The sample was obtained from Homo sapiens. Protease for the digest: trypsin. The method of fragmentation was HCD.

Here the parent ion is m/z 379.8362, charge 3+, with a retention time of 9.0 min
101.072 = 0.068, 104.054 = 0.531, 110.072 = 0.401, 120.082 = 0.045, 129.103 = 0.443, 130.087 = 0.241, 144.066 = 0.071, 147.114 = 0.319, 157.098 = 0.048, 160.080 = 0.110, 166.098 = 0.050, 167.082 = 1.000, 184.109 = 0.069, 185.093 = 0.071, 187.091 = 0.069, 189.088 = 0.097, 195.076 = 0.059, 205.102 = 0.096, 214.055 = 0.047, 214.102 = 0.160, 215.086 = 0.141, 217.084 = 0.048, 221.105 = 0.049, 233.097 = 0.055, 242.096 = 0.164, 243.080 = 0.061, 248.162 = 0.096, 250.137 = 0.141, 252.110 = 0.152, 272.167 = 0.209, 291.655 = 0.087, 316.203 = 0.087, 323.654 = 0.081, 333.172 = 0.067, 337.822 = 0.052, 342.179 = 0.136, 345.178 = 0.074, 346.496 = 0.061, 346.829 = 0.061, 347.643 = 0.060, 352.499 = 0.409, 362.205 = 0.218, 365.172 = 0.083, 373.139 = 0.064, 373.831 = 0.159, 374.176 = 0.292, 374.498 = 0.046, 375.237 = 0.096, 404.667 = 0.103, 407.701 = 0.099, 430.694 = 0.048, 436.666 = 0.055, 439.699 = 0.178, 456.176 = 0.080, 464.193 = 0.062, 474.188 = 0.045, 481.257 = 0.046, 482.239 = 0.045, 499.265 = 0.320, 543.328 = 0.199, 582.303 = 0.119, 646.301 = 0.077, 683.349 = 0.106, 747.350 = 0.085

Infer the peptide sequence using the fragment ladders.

For the precursor at m/z 379.8362 in charge state 3+, the neutral mass is 1136.487 Da.

y series, read from the C-terminus, starting from water plus a proton (19.018):
y1 147.114: +128.096 = K
y2 248.162: +101.048 = T
y3 362.205: +114.043 = N
y4 499.265: +137.060 = H
y5 646.301: +147.036 = M(+15.99)
y6 747.350: +101.049 = T
Going from the last y ion to the whole peptide (MH+): 390.14 = residues left unassigned

From these steps alone: (390.14 Da)TM[Oxidation]HNTK.

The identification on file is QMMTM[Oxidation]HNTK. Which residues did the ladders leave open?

390.14 = QMM (calculated 390.140)
The peptide's calculated mass is 1136.478 Da.

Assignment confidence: 99%
Marked peaks: a_1 = 101.072, imm M = 104.054, imm H = 110.072, y_1-H2O = 129.103, y_1-NH3 = 130.087, y_1 = 147.114, internal MT-CO = 205.102, internal MT-H2O = 215.086, internal MT = 233.097, b_2-H2O = 242.096, b_2-NH3 = 243.080, y_2 = 248.162, y_4^2 = 250.137, internal HN = 252.110, y_5-CH4SO^2 = 291.655, y_5^2 = 323.654, y_6-CH4SO^2 = 342.179, y_3-NH3 = 345.178, y_3 = 362.205, y_6-H2O^2 = 365.172, b_3-H2O = 373.139, prec-H2O^3 = 373.831, y_6^2 = 374.176, y_7-CH4SO^2 = 407.701, y_7-H2O^2 = 430.694, b_7-H2O^2 = 436.666, y_7^2 = 439.699, b_4-H2O = 474.188, y_4-H2O = 481.257, y_4-NH3 = 482.239, y_4 = 499.265, y_5-CH4SO = 582.303, y_5 = 646.301, y_6-CH4SO = 683.349, y_6 = 747.350